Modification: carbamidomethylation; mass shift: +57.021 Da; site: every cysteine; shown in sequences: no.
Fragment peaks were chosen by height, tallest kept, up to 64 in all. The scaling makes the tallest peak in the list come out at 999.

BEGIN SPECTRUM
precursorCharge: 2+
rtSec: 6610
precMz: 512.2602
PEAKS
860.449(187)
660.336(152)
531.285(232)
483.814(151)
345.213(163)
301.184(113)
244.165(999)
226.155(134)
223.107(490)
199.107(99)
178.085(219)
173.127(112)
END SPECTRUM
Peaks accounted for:
* 244.165 = y2
* 223.107 = a2
* 531.285 = y4
* 860.449 = y7
* 345.213 = y3
* 660.336 = y5
* 226.155 = y2-H2O
* 199.107 = int. TP
Peptide call: YSIEWTPK
Est. probability: 99%
Not ruled out: nothing close
Modified residues: none
Molecular formula: C49H70N10O14
Calculated monoisotopic mass: 1022.5073 Da
Mass error: -1.4 ppm
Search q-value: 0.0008
Precursor neutral mass: 1022.506 Da

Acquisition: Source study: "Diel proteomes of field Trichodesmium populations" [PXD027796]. Sample details: organism: Trichodesmium; material: colonies of mixed morphology; setting: open ocean surface, subtropical Atlantic; extract: SDS protein extract, tryptic digest. The proteins were cleaved with trypsin. Recorded on Q Exactive HF.